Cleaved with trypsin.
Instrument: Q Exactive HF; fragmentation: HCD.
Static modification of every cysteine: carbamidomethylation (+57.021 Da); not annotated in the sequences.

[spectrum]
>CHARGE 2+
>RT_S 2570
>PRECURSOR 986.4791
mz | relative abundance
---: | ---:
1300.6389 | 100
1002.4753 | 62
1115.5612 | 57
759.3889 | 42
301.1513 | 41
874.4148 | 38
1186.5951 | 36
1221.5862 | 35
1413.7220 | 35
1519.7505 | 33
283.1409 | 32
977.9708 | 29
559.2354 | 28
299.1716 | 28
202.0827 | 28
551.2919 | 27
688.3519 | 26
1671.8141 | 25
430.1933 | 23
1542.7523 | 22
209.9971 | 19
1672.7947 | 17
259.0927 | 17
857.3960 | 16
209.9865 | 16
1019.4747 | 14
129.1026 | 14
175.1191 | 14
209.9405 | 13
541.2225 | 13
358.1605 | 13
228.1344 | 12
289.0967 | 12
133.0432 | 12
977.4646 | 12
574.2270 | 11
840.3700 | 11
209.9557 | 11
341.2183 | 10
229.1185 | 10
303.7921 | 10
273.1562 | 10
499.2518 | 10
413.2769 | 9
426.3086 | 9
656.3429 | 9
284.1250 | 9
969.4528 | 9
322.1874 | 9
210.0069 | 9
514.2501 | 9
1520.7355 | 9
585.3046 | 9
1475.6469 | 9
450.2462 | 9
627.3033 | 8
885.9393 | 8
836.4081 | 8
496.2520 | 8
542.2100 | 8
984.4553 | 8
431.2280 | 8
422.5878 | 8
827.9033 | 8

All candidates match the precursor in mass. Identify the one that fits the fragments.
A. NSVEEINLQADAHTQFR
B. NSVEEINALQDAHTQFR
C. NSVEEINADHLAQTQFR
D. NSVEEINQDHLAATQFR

NSVEEINALQDAHTQFR, candidate B. Tally of matched b and y ions: 18 for A, 21 for B, 17 for C and 15 for D.

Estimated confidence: 0.99
Annotated peaks: 1300.6389 (y11+), 1002.4753 (y8+), 1115.5612 (y9+), 759.3889 (y6+), 301.1513 (b3+), 874.4148 (y7+), 1186.5951 (y10+), 1413.7220 (y12+), 283.1409 (b3-H2O+), 977.9708 (precursor-NH3++), 559.2354 (b5+), 299.1716 (internal INA), 202.0827 (b2+), 551.2919 (y4+), 688.3519 (y5+), 1671.8141 (y14+), 430.1933 (b4+), 1542.7523 (y13+), 259.0927 (internal EE), 857.3960 (b8+), 175.1191 (y1+), 541.2225 (b5-H2O+), 358.1605 (internal VEE), 228.1344 (internal IN), 840.3700 (b8-NH3+), 229.1185 (internal VE), 273.1562 (a3+), 284.1250 (b3-NH3+), 322.1874 (y2+), 450.2462 (y3+), 885.9393 (y15++), 836.4081 (y14++), 542.2100 (b5-NH3+), 984.4553 (y8-H2O+)